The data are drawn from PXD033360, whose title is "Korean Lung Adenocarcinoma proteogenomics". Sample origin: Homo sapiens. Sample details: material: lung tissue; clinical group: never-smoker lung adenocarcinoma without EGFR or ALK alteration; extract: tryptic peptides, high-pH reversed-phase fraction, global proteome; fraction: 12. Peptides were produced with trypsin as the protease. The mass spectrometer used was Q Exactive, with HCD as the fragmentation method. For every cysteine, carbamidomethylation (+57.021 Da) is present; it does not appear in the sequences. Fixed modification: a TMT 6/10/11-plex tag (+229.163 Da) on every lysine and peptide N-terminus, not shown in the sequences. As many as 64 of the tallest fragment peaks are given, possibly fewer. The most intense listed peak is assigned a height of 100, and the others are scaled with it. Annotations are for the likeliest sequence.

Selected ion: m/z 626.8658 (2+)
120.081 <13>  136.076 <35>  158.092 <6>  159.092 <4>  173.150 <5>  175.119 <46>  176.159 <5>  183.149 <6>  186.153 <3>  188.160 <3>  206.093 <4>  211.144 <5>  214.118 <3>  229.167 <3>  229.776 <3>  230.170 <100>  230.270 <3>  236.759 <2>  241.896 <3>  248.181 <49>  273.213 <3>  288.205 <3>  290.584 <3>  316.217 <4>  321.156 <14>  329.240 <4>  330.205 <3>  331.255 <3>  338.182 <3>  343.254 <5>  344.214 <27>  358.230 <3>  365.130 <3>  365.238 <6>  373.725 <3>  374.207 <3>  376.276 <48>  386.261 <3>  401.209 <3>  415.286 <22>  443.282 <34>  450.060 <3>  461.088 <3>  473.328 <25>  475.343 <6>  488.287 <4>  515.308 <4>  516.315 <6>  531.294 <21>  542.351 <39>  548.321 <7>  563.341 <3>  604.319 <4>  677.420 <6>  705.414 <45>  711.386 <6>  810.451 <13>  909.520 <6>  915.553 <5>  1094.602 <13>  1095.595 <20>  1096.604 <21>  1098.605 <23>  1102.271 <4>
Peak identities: 136.076 (imm Y), 158.092 (y1-NH3), 175.119 (y1), 183.149 (int PL-CO), 211.144 (int PL), 230.170 (tag ion), 316.217 (a1), 321.156 (y2-NH3), 338.182 (y2), 344.214 (b1), 374.207 (int YPL), 415.286 (a2), 443.282 (b2), 531.294 (y4-NH3), 542.351 (b3), 548.321 (y4), 677.420 (a4), 705.414 (b4), 711.386 (y5), 810.451 (y6), 909.520 (y7), 915.553 (b6)
Candidate: NVVYPLYR
Chance of being right: 0.99
Runners-up: none
Mods: only the fixed ones
Explained intensity: 57%
Bonds covered: 6 of 7
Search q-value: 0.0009
From protein: Large ribosomal subunit protein uL23m (MRPL23, Q16540)
Location: 4-11
Organism: Homo sapiens
Order not shown by the fragments: P5-L6